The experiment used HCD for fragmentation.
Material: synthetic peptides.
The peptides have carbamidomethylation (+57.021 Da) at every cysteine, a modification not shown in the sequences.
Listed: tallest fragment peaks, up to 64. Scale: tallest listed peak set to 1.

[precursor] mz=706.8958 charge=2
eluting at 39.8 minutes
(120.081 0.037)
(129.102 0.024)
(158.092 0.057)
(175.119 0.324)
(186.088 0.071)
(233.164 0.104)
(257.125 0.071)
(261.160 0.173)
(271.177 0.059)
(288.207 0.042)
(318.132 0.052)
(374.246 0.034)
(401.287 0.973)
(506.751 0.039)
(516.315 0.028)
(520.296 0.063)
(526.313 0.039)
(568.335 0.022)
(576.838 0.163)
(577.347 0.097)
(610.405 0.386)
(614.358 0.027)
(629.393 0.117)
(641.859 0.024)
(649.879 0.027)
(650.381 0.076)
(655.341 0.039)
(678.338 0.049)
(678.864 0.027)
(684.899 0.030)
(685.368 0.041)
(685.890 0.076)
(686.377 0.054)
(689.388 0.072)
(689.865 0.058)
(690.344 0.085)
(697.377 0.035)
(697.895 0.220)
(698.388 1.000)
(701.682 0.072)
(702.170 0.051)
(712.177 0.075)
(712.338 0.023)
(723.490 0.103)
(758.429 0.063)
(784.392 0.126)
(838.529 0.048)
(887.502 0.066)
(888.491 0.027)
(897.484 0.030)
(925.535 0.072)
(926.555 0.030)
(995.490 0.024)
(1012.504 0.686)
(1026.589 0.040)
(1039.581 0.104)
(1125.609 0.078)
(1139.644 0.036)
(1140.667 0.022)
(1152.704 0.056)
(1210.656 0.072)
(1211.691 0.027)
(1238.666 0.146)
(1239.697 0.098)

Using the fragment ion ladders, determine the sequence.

The precursor has m/z 706.8958 and charge 2+, which gives a neutral mass of 1411.777 Da.

Start at 19.018 (water plus a proton) and follow the y series from the C-terminus:
y1 175.119: +156.101 = R
y2 288.207: +113.088 = L/I
y3 401.287: +113.080 = L/I
y4 516.315: +115.028 = D
y5 629.393: +113.078 = L/I
y6 758.429: +129.036 = E
Gap from the last y ion to MH+: 654.36 = an unresolved gap

b series (read from the N-terminus; start 1.007, a proton):
b2 186.088: +185.081 = maybe A + N, or G + Q; order not shown
b3 257.125: +71.037 = A
b5 526.313: +269.188 = maybe L/I + R; order not shown
b6 655.341: +129.028 = E
b7 784.392: +129.051 = E
b8 897.484: +113.092 = L/I
b9 1012.504: +115.020 = D
b11 1238.666: +226.162 = a gap consistent with L/I + L/I
What remains between the final b ion and the whole peptide (MH+, less water)? 156.11 = R

These singly charged ions give only part of the sequence: [185.081 Da]A[269.188 Da]EELDLLR. L stands for leucine or isoleucine, which have the same mass.

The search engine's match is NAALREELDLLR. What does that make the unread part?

185.081 Da is NA, whose residues add up to 185.080.
269.188 Da is LR, whose residues add up to 269.185.
Total: 1411.778 Da calculated, 1411.777 Da from the precursor.

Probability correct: 99%
Annotated peaks:
- 175.119: y1
- 288.207: y2
- 401.287: y3
- 516.315: y4
- 629.393: y5
- 758.429: y6
- 614.358: y10^2
- 649.879: y11^2
- 186.088: b2
- 257.125: b3
- 526.313: b5
- 655.341: b6
- 784.392: b7
- 897.484: b8
- 1012.504: b9
- 506.751: b9^2
- 1125.609: b10
- 1238.666: b11
- 271.177: y2-NH3
- 1139.644: y9-NH3
- 1210.656: y10-NH3
- 995.490: b9-NH3
- 158.092: a2
- 697.895: precursor-H2O^2
- 698.388: precursor-NH3^2
Likely interfering peptide: LFLNSDIPPKLR/2 at m/z 706.91, with b2 261.160, b3 374.246, y5 610.405, b6 690.344, y6 723.490